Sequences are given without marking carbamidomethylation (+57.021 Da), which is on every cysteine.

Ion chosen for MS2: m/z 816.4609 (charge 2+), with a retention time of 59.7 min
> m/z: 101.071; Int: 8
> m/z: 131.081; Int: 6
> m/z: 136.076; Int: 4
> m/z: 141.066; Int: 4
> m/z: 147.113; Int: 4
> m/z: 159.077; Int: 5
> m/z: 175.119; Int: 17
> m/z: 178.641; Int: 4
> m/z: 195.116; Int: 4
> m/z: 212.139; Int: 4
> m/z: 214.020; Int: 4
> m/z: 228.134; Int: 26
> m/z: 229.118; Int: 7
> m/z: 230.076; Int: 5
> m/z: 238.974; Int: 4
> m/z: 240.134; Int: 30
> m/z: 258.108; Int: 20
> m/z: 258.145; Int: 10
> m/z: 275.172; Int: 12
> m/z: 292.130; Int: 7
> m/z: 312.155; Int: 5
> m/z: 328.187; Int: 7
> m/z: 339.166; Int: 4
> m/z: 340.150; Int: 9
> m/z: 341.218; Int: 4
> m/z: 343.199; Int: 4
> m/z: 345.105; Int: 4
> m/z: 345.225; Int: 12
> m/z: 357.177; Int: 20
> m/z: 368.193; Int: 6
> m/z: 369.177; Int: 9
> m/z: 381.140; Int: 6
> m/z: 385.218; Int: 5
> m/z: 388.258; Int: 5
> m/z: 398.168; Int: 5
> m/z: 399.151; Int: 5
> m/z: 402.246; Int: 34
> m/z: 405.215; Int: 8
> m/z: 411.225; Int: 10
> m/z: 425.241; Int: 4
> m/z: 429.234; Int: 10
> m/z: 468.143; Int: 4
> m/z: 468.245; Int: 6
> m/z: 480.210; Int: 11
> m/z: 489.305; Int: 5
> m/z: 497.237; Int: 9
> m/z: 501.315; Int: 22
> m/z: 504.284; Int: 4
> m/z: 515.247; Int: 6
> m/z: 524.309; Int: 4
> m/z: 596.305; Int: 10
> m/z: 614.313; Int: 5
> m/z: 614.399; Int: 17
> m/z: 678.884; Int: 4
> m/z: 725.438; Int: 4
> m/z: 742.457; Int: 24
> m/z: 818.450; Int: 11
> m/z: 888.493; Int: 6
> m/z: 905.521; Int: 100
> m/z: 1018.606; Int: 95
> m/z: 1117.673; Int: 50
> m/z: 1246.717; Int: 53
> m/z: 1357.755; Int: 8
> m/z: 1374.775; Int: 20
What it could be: {"GTVQEVIYQLVGGLR": 0.99}
Formula: C73H122N20O22; Calculated monoisotopic mass: 1630.9043 Da; Intensity explained: 81%; Backbone bonds with an ion: 12 of 14; Protein match: Inosine-5'-monophosphate dehydrogenase (guaB, A0A0S3ULB8); Location: 442-456
Fragment matches:
> m/z: 101.071; Int: 8 = immonium Q
> m/z: 131.081; Int: 6 = a2
> m/z: 136.076; Int: 4 = immonium Y
> m/z: 141.066; Int: 4 = b2-H2O
> m/z: 147.113; Int: 4 = ?
> m/z: 159.077; Int: 5 = b2
> m/z: 175.119; Int: 17 = y1
> m/z: 178.641; Int: 4 = ?
> m/z: 195.116; Int: 4 = ?
> m/z: 212.139; Int: 4 = ?
> m/z: 214.020; Int: 4 = ?
> m/z: 228.134; Int: 26 = internal-VQ
> m/z: 229.118; Int: 7 = internal-EV
> m/z: 230.076; Int: 5 = ?
> m/z: 238.974; Int: 4 = ?
> m/z: 240.134; Int: 30 = b3-H2O
> m/z: 258.108; Int: 20 = internal-QE
> m/z: 258.145; Int: 10 = b3
> m/z: 275.172; Int: 12 = ?
> m/z: 292.130; Int: 7 = internal-YQ
> m/z: 312.155; Int: 5 = ?
> m/z: 328.187; Int: 7 = ?
> m/z: 339.166; Int: 4 = internal-VQE-H2O
> m/z: 340.150; Int: 9 = ?
> m/z: 341.218; Int: 4 = internal-QLV
> m/z: 343.199; Int: 4 = ?
> m/z: 345.105; Int: 4 = ?
> m/z: 345.225; Int: 12 = y3
> m/z: 357.177; Int: 20 = internal-VQE
> m/z: 368.193; Int: 6 = b4-H2O
> m/z: 369.177; Int: 9 = b4-NH3
> m/z: 381.140; Int: 6 = ?
> m/z: 385.218; Int: 5 = y4-NH3
> m/z: 388.258; Int: 5 = ?
> m/z: 398.168; Int: 5 = ?
> m/z: 399.151; Int: 5 = ?
> m/z: 402.246; Int: 34 = y4
> m/z: 405.215; Int: 8 = internal-IYQ
> m/z: 411.225; Int: 10 = ?
> m/z: 425.241; Int: 4 = ?
> m/z: 429.234; Int: 10 = ?
> m/z: 468.143; Int: 4 = ?
> m/z: 468.245; Int: 6 = ?
> m/z: 480.210; Int: 11 = ?
> m/z: 489.305; Int: 5 = ?
> m/z: 497.237; Int: 9 = b5-H2O
> m/z: 501.315; Int: 22 = y5
> m/z: 504.284; Int: 4 = internal-VIYQ
> m/z: 515.247; Int: 6 = b5
> m/z: 524.309; Int: 4 = ?
> m/z: 596.305; Int: 10 = b6-H2O
> m/z: 614.313; Int: 5 = b6
> m/z: 614.399; Int: 17 = y6
> m/z: 678.884; Int: 4 = y12-H2O^2+
> m/z: 725.438; Int: 4 = y7-NH3
> m/z: 742.457; Int: 24 = y7
> m/z: 818.450; Int: 11 = ?
> m/z: 888.493; Int: 6 = y8-NH3
> m/z: 905.521; Int: 100 = y8
> m/z: 1018.606; Int: 95 = y9
> m/z: 1117.673; Int: 50 = y10
> m/z: 1246.717; Int: 53 = y11
> m/z: 1357.755; Int: 8 = y12-NH3
> m/z: 1374.775; Int: 20 = y12

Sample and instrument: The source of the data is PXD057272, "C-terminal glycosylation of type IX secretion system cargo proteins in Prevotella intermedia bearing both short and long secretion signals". Sampled organism(s): Prevotella intermedia ATCC 25611 = DSM 20706. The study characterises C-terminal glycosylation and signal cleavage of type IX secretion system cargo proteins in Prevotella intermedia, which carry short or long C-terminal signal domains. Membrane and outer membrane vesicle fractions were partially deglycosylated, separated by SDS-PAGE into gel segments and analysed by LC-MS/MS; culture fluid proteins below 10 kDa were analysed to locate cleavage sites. The sample: strain: ATCC 25611; medium: brain-heart infusion and tryptic soy broth with hemin, vitamin K and cysteine; time: 24 h growth. Protein cleavage by trypsin. The measurements were made on Orbitrap Fusion Lumos.